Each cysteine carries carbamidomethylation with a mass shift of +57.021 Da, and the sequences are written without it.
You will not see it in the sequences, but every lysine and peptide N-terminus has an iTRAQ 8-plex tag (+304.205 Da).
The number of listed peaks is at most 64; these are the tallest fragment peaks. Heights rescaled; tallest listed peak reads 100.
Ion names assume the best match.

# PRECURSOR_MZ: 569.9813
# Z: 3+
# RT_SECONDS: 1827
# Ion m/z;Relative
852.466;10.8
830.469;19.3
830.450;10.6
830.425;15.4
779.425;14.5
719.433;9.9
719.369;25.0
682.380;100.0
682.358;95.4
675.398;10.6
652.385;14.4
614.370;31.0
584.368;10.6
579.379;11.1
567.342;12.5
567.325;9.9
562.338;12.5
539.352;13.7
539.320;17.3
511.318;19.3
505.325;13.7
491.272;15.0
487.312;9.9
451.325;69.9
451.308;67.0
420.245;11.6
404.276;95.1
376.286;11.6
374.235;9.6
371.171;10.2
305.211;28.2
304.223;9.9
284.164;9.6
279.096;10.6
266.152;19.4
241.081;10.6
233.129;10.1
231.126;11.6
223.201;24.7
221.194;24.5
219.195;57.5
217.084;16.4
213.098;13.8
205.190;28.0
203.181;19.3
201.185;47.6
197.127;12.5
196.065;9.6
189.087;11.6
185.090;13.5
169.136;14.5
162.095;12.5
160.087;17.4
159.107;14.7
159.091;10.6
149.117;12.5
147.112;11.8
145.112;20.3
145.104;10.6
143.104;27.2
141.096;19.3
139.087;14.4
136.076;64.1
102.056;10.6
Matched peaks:
451.325 y1
614.370 y2
830.450 y4
404.276 b1
567.342 b2
682.380 b3
779.425 b4
376.286 a1
539.352 a2
102.056 immonium E
136.076 immonium Y
305.211 cleaved tag
Sequence: VYDPVSEYK, secure, 99%
PTMs: only the fixed ones | Molecular formula: C65[13C]14H122N16[15N]2O23 | Mass error: -7.0 ppm | Matched intensity: 32% | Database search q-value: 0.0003 | Organism: Felis catus | Observed mass: 1706.922 Da | Residues whose order the peaks leave open: S6-E7

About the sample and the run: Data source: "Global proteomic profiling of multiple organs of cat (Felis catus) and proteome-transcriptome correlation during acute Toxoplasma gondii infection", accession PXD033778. Source species: Felis catus. The sample: time: 7 days post-infection. Enzyme: trypsin. Mass spectrometer: TripleTOF 5600.